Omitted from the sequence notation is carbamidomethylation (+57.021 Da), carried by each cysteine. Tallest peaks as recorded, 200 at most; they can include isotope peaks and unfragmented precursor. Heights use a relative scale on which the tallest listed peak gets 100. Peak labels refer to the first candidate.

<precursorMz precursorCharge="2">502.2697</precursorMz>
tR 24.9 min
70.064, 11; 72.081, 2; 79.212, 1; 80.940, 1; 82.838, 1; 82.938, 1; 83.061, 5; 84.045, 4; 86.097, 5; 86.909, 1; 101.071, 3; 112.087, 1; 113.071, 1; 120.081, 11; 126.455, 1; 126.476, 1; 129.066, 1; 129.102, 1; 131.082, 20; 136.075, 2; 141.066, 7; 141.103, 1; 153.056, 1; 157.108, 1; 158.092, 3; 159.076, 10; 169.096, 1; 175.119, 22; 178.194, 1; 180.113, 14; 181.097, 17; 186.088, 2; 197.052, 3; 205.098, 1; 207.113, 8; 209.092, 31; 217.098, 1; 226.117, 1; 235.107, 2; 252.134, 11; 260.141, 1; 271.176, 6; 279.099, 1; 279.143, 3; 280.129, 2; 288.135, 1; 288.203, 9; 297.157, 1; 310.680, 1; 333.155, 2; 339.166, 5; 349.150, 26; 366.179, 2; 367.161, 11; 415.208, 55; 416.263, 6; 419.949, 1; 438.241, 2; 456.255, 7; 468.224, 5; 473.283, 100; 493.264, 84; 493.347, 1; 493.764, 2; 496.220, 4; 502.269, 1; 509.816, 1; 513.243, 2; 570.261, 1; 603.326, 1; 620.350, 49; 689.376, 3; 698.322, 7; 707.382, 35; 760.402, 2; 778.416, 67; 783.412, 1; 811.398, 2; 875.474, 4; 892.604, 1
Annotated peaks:
175.119: y1 +R
288.203: y2 +L
416.263: y3 +Q
473.283: y4 +G
620.350: y5 +F
310.680: y5++
707.382: y6 +S
778.416: y7 +A
875.474: y8 +P
438.241: y8++
226.117: b2 +QP
297.157: b3 +A
157.108: y1-H2O
158.092: y1-NH3
271.176: y2-NH3
456.255: y4-NH3
603.326: y5-NH3
689.376: y6-H2O
760.402: y7-H2O
209.092: b2-NH3
279.143: b3-H2O
280.129: b3-NH3
366.179: b4-H2O
367.161: b4-NH3
513.243: b5-H2O
570.261: b6-H2O
698.322: b7-H2O
811.398: b8-H2O
101.071: a1
493.264: prec-H2O++
502.269: prec++
131.082: internal-AS-CO
141.066: internal-AS-H2O
141.103: internal-PA-CO
159.076: internal-AS
169.096: internal-PA
186.088: internal-GQ
205.098: internal-FG
207.113: internal-SF-CO
217.098: internal-SF-H2O
235.107: internal-SF
333.155: internal-FGQ
70.064: imm P
84.045: imm Q-NH3
86.097: imm L/I
112.087: imm R-NH3
120.081: imm F
493.764: prec-H2O++ 13C
ID: QPASFGQLR
Confidence: confident
Alternative assignments: none
Modifications: none | Formula: C44H70N14O13 | Calculated monoisotopic mass: 1002.5247 Da | Mass error: +0.2 ppm | Share of listed intensity explained: 77% | Backbone bonds with an ion: 8 of 8 | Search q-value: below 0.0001 | Source protein: Spermatogenesis-associated protein 20-like TRX domain-containing protein (SMACR_06007, A0A8S8ZDQ0) | Taxon: Sordaria macrospora | Residues whose order the peaks leave open: none

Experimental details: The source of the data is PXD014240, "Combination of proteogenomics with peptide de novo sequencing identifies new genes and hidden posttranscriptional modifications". The sample was taken from Sordaria macrospora. Recorded for this sample: strain: R19027 (wild type); genotype: wild type; genome: PRJNA391581; material: mycelium; time: 7 days; medium: BMM liquid medium; method: trypsin digestion, pH 8. The digesting enzyme was trypsin.